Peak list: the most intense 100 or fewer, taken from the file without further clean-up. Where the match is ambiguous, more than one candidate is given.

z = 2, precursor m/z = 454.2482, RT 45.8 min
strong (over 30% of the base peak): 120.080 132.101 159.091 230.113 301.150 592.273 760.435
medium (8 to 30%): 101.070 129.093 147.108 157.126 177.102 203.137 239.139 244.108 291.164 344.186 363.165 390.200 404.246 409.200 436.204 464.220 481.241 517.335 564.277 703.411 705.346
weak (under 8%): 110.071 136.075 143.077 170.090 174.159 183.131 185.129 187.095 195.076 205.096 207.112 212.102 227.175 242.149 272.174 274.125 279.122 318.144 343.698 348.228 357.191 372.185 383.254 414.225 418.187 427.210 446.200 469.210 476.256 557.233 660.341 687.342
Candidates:
#1 TQAYQLAL (0.99)
Precursor mass error: +0.8 ppm; Intensity explained: 38%; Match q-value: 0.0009; Neutral mass: 906.482 Da; Peptide ends: one end was not made by the enzyme
Ions assigned: Imm-Q = 101.070, y1 = 132.101, Imm-Y = 136.075, y2-H2O = 185.129, y2 = 203.137, b2-H2O = 212.102, b2 = 230.113, b3 = 301.150, int. QAY = 363.165, b4-H2O = 446.200, b4 = 464.220, a5 = 564.277, b5 = 592.273, b6-H2O = 687.342, b6 = 705.346

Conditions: Proteins were cut into peptides with trypsin.